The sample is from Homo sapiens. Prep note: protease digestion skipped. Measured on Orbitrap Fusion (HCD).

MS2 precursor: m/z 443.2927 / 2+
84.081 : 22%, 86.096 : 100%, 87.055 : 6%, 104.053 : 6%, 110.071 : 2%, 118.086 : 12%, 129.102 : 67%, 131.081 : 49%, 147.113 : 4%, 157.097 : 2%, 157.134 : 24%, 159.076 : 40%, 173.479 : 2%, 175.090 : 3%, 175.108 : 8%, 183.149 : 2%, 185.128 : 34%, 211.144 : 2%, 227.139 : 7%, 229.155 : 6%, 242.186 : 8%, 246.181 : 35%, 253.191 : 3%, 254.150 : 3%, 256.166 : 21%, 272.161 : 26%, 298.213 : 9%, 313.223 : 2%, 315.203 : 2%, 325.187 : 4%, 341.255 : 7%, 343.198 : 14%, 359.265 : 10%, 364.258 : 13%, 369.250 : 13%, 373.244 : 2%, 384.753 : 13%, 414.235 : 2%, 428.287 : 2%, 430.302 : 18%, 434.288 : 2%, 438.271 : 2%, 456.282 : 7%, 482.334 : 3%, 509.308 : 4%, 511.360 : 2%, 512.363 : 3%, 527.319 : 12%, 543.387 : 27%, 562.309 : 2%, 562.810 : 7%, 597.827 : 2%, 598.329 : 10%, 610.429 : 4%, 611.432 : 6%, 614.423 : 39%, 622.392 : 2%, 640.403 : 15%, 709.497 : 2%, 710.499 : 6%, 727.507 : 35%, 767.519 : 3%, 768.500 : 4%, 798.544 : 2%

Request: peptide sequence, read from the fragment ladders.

Precursor m/z = 443.2927, charge = 2+, neutral mass = 884.571 Da.

y series, reading in from the C-terminus, initial value water plus a proton (19.018):
y1 118.086: +99.068 = V
y2 246.181: +128.095 = K
y3 359.265: +113.084 = L/I
y4 430.302: +71.037 = A
y5 543.387: +113.085 = L/I
y6 614.423: +71.036 = A
y7 727.507: +113.084 = L/I
y8 798.544: +71.037 = A
Mass difference, last y ion to MH+: 87.03 = S

From a start of one proton (1.007), the b ions read from the N-terminal end:
b2 159.076: +158.069 = a gap, perhaps A + S, or G + T
b3 272.161: +113.085 = L/I
b4 343.198: +71.037 = A
b5 456.282: +113.084 = L/I
b6 527.319: +71.037 = A
b7 640.403: +113.084 = L/I
b8 768.500: +128.097 = K
Last b ion to MH+ minus water: 99.07 = V

It matches SALALAIKV, which is 884.570 Da by calculation. The ladders do not distinguish L from I.

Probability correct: 99%
Peak assignments: [(84.081, "imm. K-NH3"), (86.096, "imm. L/I"), (118.086, "y1+"), (131.081, "a2+"), (157.134, "internal AL-CO"), (159.076, "b2+"), (185.128, "internal AL"), (229.155, "y2-NH3+"), (242.186, "internal IK"), (246.181, "y2+"), (254.150, "b3-H2O+"), (256.166, "internal ALA"), (272.161, "b3+"), (298.213, "internal LAL"), (313.223, "internal AIK"), (315.203, "a4+"), (325.187, "b4-H2O+"), (343.198, "b4+"), (359.265, "y3+"), (364.258, "y7++"), (369.250, "internal ALAL"), (384.753, "b8++"), (428.287, "a5+"), (430.302, "y4+"), (434.288, "p-H2O++"), (438.271, "b5-H2O+"), (456.282, "b5+"), (509.308, "b6-H2O+"), (527.319, "b6+"), (543.387, "y5+"), (614.423, "y6+"), (622.392, "b7-H2O+"), (640.403, "b7+"), (727.507, "y7+"), (768.500, "b8+"), (798.544, "y8+")]
Probably co-isolated: KVLGIVVGV/2 at m/z 442.30, with y2+ 175.108, b3+ 341.255, y4+ 373.244, b5+ 511.360, b6+ 610.429, b7+ 709.497